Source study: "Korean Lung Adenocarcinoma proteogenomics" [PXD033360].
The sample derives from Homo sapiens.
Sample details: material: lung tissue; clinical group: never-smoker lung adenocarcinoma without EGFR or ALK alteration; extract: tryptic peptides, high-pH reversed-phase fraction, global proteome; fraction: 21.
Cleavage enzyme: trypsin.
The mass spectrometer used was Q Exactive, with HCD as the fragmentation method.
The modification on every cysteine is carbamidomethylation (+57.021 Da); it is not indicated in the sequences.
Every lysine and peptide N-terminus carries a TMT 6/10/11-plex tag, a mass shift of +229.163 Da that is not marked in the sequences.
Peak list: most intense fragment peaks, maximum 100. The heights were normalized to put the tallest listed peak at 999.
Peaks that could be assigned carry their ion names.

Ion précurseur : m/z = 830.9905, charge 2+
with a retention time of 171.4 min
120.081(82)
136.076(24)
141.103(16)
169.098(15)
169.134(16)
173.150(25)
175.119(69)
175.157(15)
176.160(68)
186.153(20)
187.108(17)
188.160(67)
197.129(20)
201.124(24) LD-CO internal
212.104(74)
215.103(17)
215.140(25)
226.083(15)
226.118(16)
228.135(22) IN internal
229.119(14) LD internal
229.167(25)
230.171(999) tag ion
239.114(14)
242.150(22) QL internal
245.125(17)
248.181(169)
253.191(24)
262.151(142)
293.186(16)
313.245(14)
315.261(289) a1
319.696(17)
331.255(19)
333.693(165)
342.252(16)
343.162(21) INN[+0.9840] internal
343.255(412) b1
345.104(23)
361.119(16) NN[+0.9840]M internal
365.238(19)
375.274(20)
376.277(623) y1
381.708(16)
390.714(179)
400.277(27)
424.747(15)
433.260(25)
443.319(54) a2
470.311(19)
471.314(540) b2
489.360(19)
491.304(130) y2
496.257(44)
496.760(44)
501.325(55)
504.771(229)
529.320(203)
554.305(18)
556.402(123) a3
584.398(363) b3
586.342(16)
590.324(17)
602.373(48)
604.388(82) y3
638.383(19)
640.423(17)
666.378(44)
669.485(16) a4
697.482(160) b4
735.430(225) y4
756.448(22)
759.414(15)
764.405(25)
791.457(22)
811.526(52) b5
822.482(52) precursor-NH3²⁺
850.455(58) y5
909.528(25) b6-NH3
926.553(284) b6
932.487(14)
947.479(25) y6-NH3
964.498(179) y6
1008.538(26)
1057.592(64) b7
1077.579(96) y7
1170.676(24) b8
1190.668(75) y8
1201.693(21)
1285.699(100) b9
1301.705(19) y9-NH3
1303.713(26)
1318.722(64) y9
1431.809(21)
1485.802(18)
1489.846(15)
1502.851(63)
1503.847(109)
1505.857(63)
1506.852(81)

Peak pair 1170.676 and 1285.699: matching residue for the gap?
The gap comes to 115.023. The residue that fits is aspartate (D), residue mass 115.027.

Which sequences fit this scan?
IQLINN[+0.9840]MLDK
Confidence: 99%
Could also be: n/a